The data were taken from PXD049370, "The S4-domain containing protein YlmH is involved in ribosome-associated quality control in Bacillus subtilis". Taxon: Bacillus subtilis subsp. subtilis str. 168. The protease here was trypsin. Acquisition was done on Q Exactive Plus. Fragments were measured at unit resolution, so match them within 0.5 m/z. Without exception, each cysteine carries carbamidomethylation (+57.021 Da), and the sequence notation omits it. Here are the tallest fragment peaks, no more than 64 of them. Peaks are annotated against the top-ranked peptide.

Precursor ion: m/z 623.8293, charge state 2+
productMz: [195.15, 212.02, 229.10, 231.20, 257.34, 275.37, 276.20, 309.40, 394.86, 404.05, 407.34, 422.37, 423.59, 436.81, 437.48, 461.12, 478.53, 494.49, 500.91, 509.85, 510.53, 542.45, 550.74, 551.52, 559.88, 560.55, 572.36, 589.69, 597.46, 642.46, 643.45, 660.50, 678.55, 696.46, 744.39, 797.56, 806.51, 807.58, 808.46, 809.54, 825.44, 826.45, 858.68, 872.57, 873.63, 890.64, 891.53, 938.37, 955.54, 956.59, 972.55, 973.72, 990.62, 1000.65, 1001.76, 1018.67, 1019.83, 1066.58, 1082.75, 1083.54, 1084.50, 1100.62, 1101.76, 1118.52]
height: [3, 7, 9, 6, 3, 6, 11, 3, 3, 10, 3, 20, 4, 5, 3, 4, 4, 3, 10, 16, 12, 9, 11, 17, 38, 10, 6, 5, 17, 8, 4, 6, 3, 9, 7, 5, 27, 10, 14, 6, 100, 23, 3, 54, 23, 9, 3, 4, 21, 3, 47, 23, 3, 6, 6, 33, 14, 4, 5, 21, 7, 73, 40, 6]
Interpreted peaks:
  229.10 b2
  257.34 y2-H2O
  275.37 y2
  404.05 y6^2
  422.37 y3
  500.91 y8-H2O^2
  509.85 y8^2
  551.52 y4
  597.46 b5
  678.55 b6-H2O
  696.46 b6
  797.56 a7
  806.51 y6
  807.58 y6 iso1
  808.46 b7-NH3
  809.54 b7-NH3 iso1
  825.44 b7
  826.45 b7 iso1
  955.54 b8-NH3
  956.59 b8-NH3 iso1
  972.55 b8
  973.72 b8 iso1
  1000.65 y8-H2O
  1018.67 y8
  1019.83 y8 iso1
  1082.75 b9-H2O
  1083.54 b9-NH3
  1084.50 b9-NH3 iso1
  1100.62 b9
  1101.76 b9 iso1
Match: NNPDRVEFKK - 99%
Precursor error: -2.0 ppm
Matched intensity: 67%
Cleavages seen: 7 of 9
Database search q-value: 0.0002
Protein: Large ribosomal subunit protein bL33A (rpmGA, P56849)
Protein positions: 25-34
Species: Bacillus subtilis
Neutral mass: 1245.644 Da
Residues the ladder does not order: P3-D4